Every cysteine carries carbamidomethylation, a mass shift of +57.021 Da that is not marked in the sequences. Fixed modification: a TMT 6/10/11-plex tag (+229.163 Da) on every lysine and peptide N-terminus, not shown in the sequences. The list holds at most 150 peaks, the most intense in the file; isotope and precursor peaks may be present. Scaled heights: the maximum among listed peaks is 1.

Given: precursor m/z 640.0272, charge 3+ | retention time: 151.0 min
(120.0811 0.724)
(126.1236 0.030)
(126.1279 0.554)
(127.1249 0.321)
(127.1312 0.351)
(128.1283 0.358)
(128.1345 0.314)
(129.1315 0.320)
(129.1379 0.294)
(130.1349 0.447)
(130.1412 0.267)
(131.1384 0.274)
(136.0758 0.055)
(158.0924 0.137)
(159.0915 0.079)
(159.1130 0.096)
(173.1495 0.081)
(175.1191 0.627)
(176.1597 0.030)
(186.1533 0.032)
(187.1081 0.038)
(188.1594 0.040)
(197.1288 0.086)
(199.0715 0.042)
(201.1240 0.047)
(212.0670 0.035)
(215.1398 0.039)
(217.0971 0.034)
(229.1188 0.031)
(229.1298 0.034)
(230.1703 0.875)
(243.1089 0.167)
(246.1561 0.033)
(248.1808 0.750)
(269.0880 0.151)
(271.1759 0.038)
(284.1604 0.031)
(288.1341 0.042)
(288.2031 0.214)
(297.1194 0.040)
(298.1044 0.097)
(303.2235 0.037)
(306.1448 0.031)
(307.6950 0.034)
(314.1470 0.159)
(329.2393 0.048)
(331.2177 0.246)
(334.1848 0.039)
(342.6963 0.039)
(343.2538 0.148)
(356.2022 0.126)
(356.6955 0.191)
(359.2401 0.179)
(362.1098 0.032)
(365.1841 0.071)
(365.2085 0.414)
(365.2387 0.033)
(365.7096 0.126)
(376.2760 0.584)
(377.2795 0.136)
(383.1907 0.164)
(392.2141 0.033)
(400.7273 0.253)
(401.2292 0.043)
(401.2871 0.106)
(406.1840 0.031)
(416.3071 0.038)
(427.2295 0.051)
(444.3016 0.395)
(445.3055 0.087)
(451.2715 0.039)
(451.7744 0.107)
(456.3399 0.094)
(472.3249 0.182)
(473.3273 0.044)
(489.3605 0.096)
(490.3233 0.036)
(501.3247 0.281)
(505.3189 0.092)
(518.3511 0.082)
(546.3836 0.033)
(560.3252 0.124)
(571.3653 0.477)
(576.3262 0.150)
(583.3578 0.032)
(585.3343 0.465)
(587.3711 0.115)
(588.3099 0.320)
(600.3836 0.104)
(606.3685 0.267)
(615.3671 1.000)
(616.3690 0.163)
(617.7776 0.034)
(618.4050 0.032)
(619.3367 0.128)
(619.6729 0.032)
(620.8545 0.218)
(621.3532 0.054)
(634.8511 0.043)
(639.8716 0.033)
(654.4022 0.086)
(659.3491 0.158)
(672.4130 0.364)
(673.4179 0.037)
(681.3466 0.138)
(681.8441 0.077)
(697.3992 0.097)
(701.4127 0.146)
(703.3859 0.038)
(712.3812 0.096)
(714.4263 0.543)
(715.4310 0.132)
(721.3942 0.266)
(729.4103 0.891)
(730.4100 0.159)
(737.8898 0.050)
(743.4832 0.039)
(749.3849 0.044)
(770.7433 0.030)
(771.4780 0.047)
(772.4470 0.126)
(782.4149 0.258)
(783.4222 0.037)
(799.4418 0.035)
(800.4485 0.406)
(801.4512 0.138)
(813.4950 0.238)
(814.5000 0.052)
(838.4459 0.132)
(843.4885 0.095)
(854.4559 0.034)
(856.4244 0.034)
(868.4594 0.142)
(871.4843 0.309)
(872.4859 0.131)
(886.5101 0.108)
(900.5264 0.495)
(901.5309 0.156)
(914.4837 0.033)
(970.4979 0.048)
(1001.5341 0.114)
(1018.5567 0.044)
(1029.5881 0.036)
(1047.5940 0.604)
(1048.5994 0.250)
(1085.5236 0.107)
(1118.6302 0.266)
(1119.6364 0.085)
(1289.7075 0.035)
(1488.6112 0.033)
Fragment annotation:
  175.1191 y1
  288.2031 y2
  401.2871 y3
  472.3249 y4
  600.3836 y5
  714.4263 y6
  813.4950 y7
  900.5264 y8
  1047.5940 y9
  1118.6302 y10
  737.8898 y14++
  331.2177 b1
  444.3016 b2
  501.3247 b3
  615.3671 b4
  729.4103 b5
  800.4485 b6
  871.4843 b7
  1018.5567 b8
  158.0924 y1-NH3
  271.1759 y2-NH3
  583.3578 y5-NH3
  697.3992 y6-NH3
  1029.5881 y9-H2O
  712.3812 b5-NH3
  854.4559 b7-NH3
  1001.5341 b8-NH3
  303.2235 a1
  416.3071 a2
  587.3711 a4
  701.4127 a5
  772.4470 a6
  843.4885 a7
  159.1130 int. SV-CO
  187.1081 int. SV
  243.1089 int. NQ
  288.1341 int. AFS-H2O
  306.1448 int. AFS
  314.1470 int. NQA
  427.2295 int. NQAI
  120.0811 Imm-F
  230.1703 cleaved tag
  126.1236 tag reporter
  126.1279 tag reporter
  127.1249 tag reporter
  127.1312 tag reporter
  128.1283 tag reporter
  128.1345 tag reporter
  129.1315 tag reporter
  129.1379 tag reporter
  130.1349 tag reporter
  130.1412 tag reporter
  131.1384 tag reporter
  445.3055 b2 iso1
  473.3273 y4 iso1
  616.3690 b4 iso1
  715.4310 y6 iso1
  730.4100 b5 iso1
  801.4512 b6 iso1
  814.5000 y7 iso1
  872.4859 b7 iso1
  901.5309 y8 iso1
  1048.5994 y9 iso1
  1119.6364 y10 iso1
Best candidate: TLGNNAAFSVNQAIIR
Match confidence: near certain, 99%
Precursor mass error: -1.9 ppm
Explained intensity: 61%
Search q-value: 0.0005
Observed mass: 1917.060 Da
Order taken from the database: none

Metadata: Sample species: Homo sapiens. Sample conditions: material: lung tissue; clinical group: never-smoker lung adenocarcinoma without EGFR or ALK alteration; extract: tryptic peptides, high-pH reversed-phase fraction, global proteome; fraction: 9. The enzyme used for digestion was trypsin. The instrument in this experiment was Q Exactive; ions were fragmented by HCD.